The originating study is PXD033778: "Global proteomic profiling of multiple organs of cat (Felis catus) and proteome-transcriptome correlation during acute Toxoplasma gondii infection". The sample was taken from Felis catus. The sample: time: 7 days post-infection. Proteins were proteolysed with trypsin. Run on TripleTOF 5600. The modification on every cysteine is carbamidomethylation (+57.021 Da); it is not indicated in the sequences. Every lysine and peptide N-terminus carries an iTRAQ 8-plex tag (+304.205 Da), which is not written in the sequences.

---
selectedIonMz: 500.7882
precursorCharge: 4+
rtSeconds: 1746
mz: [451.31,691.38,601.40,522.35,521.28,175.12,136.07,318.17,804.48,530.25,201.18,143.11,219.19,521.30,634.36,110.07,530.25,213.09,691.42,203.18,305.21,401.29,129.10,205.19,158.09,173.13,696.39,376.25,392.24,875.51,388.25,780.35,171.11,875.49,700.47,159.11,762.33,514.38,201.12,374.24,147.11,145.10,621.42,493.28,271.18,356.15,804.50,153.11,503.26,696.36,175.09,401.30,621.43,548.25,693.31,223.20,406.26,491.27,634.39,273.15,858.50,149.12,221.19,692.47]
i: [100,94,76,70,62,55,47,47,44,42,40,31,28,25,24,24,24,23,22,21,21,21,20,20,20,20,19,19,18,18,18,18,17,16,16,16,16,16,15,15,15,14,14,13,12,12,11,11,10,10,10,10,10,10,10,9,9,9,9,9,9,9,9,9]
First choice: SEIGIAMGSGTAVAK (firm)
Chemical formula: C72[13C]14H150N22[15N]2O27S
Monoisotopic mass: 1999.1233 Da
Intensity explained: 33%
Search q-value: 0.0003
Source protein: Sarcoplasmic/endoplasmic reticulum calcium ATPase 2 (ATP2A2, Q00779)
Taxon: Felis catus
Precursor neutral mass: 1999.124 Da
Order not shown by the fragments: M7-T11
Fragment assignments: {"tag ion": 305.21, "y5-H2O 2+": 388.25, "b1": 392.24, "y1": 451.31, "a2": 493.28, "b2": 521.28, "y2": 522.35, "y3": 621.42, "b3": 634.36, "b4": 691.38, "y4": 692.47, "b5": 804.48, "b6": 875.51}